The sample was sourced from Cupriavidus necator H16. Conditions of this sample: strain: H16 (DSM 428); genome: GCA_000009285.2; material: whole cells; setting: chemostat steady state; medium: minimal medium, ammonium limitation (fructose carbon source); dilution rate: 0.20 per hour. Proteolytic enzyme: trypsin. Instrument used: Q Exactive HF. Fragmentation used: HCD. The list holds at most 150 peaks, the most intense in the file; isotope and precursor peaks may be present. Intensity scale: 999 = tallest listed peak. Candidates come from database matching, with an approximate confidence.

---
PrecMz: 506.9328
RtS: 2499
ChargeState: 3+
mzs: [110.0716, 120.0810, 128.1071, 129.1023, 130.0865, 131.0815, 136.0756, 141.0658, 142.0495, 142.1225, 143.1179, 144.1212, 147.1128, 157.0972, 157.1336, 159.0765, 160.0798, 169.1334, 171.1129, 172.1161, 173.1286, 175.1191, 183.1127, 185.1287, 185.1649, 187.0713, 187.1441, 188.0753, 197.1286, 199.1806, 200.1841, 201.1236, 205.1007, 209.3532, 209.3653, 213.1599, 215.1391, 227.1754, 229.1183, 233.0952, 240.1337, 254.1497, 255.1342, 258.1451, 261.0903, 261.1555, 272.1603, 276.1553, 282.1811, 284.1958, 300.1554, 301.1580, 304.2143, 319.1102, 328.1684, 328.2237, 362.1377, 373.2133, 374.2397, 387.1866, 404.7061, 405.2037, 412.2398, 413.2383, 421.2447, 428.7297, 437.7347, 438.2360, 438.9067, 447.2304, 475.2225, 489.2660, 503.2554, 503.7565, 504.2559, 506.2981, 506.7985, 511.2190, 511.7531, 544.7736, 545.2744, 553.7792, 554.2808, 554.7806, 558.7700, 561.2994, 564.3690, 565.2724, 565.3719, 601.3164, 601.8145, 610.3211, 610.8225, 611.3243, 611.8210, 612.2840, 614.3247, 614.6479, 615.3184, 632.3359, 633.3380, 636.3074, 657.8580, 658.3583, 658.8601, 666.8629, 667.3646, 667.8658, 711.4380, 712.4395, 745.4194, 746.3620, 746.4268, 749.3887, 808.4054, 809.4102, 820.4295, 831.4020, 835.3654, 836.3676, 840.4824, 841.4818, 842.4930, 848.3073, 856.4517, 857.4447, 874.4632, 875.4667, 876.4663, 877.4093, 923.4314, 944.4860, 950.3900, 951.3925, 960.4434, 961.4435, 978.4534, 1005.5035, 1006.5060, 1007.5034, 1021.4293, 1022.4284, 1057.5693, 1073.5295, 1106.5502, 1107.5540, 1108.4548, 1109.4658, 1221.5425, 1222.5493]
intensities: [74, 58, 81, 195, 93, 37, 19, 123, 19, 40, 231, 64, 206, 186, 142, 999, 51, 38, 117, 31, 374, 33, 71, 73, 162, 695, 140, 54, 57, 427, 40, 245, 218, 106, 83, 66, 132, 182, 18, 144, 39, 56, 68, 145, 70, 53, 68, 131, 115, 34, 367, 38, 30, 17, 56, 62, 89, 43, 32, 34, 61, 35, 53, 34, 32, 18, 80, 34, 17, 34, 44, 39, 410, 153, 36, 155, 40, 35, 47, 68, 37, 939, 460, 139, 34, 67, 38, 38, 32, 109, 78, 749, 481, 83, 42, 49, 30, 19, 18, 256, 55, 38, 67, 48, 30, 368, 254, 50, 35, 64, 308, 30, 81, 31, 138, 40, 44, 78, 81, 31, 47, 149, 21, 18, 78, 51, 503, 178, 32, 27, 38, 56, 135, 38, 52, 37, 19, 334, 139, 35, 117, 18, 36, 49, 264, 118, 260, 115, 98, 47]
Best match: DALLTMELAREEK (confidence 0.99)
Elemental formula: C64H111N17O23S
Theoretical neutral mass: 1517.7759 Da
Precursor mass error: +0.4 ppm
Backbone bonds with an ion: 10 of 12
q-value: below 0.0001
Protein's organism: Cupriavidus necator
Peaks accounted for:
129.1023 → y1-H2O+
130.0865 → y1-NH3+
147.1128 → y1+
157.1336 → int. AL-CO
159.0765 → a2+
160.0798 → a2+ iso1
185.1287 → int. AL
187.0713 → b2+
187.1441 → int. LT-CO
188.0753 → b2+ iso1
197.1286 → int. LT-H2O
205.1007 → int. TM-CO
215.1391 → int. LT
233.0952 → int. TM
258.1451 → y2-H2O+
261.0903 → int. ME
272.1603 → a3+
276.1553 → y2+
300.1554 → b3+
301.1580 → b3+ iso1
328.2237 → int. LLT
362.1377 → int. TME
373.2133 → y6++
387.1866 → y3-H2O+
428.7297 → y7-H2O++
437.7347 → y7++
438.2360 → y7++ iso1
475.2225 → int. LTME
503.2554 → y8++
503.7565 → y8++ iso1
504.2559 → y8++ iso2
544.7736 → y9-H2O++
545.2744 → y9-H2O++ iso1
553.7792 → y9++
554.2808 → y9++ iso1
554.7806 → y9++ iso2
561.2994 → y4+
601.3164 → y10-H2O++
601.8145 → y10-H2O++ iso1
610.3211 → y10++
610.8225 → y10++ iso1
611.3243 → y10++ iso2
611.8210 → y10++ iso3
614.3247 → y5-H2O+
632.3359 → y5+
633.3380 → y5+ iso1
657.8580 → y11-H2O++
658.3583 → y11-H2O++ iso1
658.8601 → y11-H2O++ iso2
666.8629 → y11++
667.3646 → y11++ iso1
667.8658 → y11++ iso2
745.4194 → y6+
746.4268 → y6+ iso1
856.4517 → y7-H2O+
874.4632 → y7+
875.4667 → y7+ iso1
876.4663 → y7+ iso2
1005.5035 → y8+
1006.5060 → y8+ iso1
1007.5034 → y8+ iso2
1106.5502 → y9+
1107.5540 → y9+ iso1
Likely co-fragmented peptide: IIGLSIDPVGDHQR (3+, m/z 507.28): y1+ 175.1191, b2+ 227.1754, b3+ 284.1958, y5+ 612.2840, y7+ 808.4054, y8+ 923.4314